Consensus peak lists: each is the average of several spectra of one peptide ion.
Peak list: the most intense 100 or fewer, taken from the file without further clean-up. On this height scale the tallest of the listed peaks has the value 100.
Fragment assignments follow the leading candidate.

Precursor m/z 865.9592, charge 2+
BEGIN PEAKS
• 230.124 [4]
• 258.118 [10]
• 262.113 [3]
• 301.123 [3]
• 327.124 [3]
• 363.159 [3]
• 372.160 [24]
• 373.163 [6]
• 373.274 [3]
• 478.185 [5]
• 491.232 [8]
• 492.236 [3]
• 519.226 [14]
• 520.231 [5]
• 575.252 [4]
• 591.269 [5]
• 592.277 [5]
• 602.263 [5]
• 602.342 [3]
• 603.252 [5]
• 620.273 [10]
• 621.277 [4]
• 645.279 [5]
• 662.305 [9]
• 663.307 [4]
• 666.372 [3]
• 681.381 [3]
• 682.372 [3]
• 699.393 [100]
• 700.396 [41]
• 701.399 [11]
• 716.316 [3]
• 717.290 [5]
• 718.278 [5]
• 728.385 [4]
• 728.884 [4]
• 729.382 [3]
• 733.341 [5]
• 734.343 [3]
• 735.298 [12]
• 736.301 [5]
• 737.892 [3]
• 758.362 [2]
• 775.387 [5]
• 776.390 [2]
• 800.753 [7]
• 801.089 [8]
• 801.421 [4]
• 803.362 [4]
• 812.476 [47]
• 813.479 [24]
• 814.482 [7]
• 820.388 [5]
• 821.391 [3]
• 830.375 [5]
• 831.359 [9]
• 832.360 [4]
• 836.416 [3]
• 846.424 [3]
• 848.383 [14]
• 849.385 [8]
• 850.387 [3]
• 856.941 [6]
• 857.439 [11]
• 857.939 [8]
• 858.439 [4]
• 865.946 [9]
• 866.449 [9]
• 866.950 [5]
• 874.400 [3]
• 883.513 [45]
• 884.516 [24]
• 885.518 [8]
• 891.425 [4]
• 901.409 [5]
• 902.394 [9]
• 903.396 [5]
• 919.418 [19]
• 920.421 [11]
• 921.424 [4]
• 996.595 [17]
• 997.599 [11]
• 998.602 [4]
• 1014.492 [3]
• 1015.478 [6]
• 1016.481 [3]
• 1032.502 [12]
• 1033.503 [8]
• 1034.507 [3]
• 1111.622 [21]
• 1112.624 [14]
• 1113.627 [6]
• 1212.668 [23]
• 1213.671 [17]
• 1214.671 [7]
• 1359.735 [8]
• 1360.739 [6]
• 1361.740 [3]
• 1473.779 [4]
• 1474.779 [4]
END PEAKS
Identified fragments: 230.124 (a2) | 258.118 (b2) | 262.113 (NF internal) | 301.123 (WN internal) | 327.124 (PND internal) | 363.159 (NFT internal) | 372.160 (b3) | 373.163 (b3 isotope) | 373.274 (y3) | 478.185 (NFTD internal) | 491.232 (a4) | 492.236 (a4 isotope) | 519.226 (b4) | 520.231 (b4 isotope) | 592.277 (a5) | 602.263 (b5-H2O) | 602.342 (y5) | 603.252 (b5-NH3) | 620.273 (b5) | 621.277 (b5 isotope) | 681.381 (y6-H2O) | 682.372 (y6-NH3) | 699.393 (y6) | 700.396 (y6 isotope) | 701.399 (y6 2nd isotope) | 717.290 (b6-H2O) | 718.278 (b6-NH3) | 728.385 (y13-H2O++) | 728.884 (y13-NH3++) | 729.382 (y13-NH3++ isotope) | 735.298 (b6) | 736.301 (b6 isotope) | 812.476 (y7) | 813.479 (y7 isotope) | 814.482 (y7 2nd isotope) | 820.388 (a7) | 821.391 (a7 isotope) | 830.375 (b7-H2O) | 831.359 (b7-NH3) | 832.360 (b7-NH3 isotope) | 848.383 (b7) | 849.385 (b7 isotope) | 850.387 (b7 2nd isotope) | 856.941 (prec-H2O++) | 857.439 (prec-NH3++) | 857.939 (prec-NH3++ isotope) | 858.439 (prec-NH3++ 2nd isotope) | 865.946 (prec++) | 866.449 (prec++ isotope) | 866.950 (prec++ 2nd isotope) | 883.513 (y8) | 884.516 (y8 isotope) | 885.518 (y8 2nd isotope) | 891.425 (a8) | 901.409 (b8-H2O) | 902.394 (b8-NH3) | 903.396 (b8-NH3 isotope) | 919.418 (b8) | 920.421 (b8 isotope) | 921.424 (b8 2nd isotope) | 996.595 (y9) | 997.599 (y9 isotope) | 998.602 (y9 2nd isotope) | 1014.492 (b9-H2O) | 1015.478 (b9-NH3) | 1016.481 (b9-NH3 isotope) | 1032.502 (b9) | 1033.503 (b9 isotope) | 1034.507 (b9 2nd isotope) | 1111.622 (y10) | 1112.624 (y10 isotope) | 1113.627 (y10 2nd isotope) | 1212.668 (y11) | 1213.671 (y11 isotope) | 1214.671 (y11 2nd isotope) | 1359.735 (y12) | 1360.739 (y12 isotope) | 1361.740 (y12 2nd isotope) | 1473.779 (y13) | 1474.779 (y13 isotope)
Call: AWNFTDLALPNDLIK (prob. 0.99)
Mods: none | Formula: C81H123N19O23 | Calculated monoisotopic mass: 1729.9039 Da

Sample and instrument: Sample: Zea mays. Fragmentation was carried out by CID.